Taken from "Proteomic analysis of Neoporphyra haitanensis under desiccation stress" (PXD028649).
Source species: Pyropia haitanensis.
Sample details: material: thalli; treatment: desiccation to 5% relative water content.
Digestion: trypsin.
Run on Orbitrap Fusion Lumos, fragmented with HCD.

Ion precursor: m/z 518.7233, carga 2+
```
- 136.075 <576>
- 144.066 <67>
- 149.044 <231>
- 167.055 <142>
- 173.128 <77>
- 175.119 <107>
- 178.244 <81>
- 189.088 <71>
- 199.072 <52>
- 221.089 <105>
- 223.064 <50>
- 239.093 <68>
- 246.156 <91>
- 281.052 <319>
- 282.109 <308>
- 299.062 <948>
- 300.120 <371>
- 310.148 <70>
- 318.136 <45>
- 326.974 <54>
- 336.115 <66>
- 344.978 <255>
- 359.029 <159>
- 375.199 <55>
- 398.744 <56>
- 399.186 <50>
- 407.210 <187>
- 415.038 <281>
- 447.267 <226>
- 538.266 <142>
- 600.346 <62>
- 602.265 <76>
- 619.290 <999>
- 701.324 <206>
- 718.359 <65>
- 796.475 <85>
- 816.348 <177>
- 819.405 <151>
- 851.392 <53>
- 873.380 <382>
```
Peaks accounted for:
- immonium Y, 136.075
- y7, 873.380
- y5, 701.324
- y6, 816.348
- y4, 538.266
- y1, 175.119
- b2, 221.089
- y2, 246.156
- b3, 336.115
- y3, 375.199
Call: YGDYYEAR, 99%
Mods: none; Chemical formula: C47H61N11O16; Precursor mass error: +2.2 ppm; Bonds covered: 7 of 7; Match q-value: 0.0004; Protein: Uncharacterized protein (I4F81_002395, A0ACC3BPB0); Location: 319-326; Order not shown by the fragments: none